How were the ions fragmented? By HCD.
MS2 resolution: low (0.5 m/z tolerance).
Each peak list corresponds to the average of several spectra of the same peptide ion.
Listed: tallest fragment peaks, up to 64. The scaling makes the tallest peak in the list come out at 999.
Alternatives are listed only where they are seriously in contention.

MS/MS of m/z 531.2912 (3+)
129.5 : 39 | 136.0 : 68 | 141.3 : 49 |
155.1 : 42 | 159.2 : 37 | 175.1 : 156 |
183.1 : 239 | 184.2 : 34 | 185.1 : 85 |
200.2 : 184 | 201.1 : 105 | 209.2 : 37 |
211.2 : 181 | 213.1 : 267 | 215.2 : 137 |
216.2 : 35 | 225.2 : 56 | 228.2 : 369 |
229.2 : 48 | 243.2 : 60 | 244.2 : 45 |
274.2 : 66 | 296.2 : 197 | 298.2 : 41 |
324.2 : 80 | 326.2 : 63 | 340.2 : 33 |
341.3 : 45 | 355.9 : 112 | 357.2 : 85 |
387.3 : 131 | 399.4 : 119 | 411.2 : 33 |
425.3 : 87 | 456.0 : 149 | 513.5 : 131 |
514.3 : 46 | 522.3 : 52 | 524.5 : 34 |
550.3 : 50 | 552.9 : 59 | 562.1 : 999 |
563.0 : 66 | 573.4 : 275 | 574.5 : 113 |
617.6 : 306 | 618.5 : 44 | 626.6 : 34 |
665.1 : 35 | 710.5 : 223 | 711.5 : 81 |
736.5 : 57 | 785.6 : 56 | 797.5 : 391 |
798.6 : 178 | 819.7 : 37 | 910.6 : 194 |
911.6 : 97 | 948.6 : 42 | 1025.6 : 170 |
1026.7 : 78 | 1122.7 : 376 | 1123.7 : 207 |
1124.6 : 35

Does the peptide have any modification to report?
No, none.

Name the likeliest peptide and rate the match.
LNLEPDISHWIVR, probability 99%

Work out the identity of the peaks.
159.2 [imm W], 175.1 [y1], 200.2 [a2], 211.2 [b2-NH3], 228.2 [b2], 274.2 [y2], 341.3 [b3], 355.9 [y5^2+], 387.3 [y3], 399.4 [y6^2+], 456.0 [y7^2+ or y11^3+], 513.5 [y8^2+], 550.3 [b5-NH3], 552.9 [y9-H2O^2+], 562.1 [y9^2+], 573.4 [y4], 574.5 [y4 isotope], 617.6 [y10-H2O^2+], 626.6 [y10^2+], 710.5 [y5], 711.5 [y5 isotope], 797.5 [y6], 798.6 [y6 isotope], 910.6 [y7], 911.6 [y7 isotope], 1025.6 [y8], 1026.7 [y8 isotope], 1122.7 [y9], 1123.7 [y9 isotope]

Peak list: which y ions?
y1, y2, y3, y4, y5, y6, y7, y8, y9 and y10.

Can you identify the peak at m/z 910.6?
The peak at m/z 910.6 is assigned to y7, which represents the last 7 residues (ISHWIVR), charge 1+.

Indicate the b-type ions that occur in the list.
b2 and b3.